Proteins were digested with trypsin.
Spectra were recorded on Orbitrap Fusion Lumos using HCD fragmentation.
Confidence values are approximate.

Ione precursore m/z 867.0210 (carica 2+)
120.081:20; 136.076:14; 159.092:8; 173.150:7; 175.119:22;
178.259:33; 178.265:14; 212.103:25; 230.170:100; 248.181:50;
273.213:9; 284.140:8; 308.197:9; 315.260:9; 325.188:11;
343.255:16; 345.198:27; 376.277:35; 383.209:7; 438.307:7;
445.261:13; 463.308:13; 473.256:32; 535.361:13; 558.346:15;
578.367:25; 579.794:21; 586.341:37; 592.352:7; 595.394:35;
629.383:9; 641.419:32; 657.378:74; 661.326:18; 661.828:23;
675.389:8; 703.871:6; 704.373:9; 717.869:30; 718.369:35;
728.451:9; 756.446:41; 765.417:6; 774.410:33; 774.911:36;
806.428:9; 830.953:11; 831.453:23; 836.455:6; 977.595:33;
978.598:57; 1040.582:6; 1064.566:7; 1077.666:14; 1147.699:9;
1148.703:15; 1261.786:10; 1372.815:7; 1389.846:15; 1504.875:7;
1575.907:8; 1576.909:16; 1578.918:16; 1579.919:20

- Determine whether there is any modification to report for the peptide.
  Yes, this peptide has a TMT 6/10/11-plex tag on the N-terminus.

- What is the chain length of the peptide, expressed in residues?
  13 residues long.

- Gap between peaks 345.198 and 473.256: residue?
  A gap of 128.058 fits glutamine (Q), residue mass 128.059.

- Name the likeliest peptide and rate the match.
  #1 [+229.1629]-DQLAVPWVPPLLR	0.99

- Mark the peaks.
  imm W 159.092
y1 175.119
cleaved tag 230.170
internal-PPL 308.197
b1 345.198
internal-VPW 383.209
a2 445.261
b2 473.256
a3 558.346
y5-NH3 578.367
b3 586.341
y5 595.394
a4 629.383
b4 657.378
a5 728.451
b5 756.446
y8 977.595
y10 1147.699

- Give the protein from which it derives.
  Coiled-coil domain-containing protein 22 (Ccdc22, A0A061HUX4), residues 136 to 148; the same sequence is also encoded elsewhere (other genes: 3).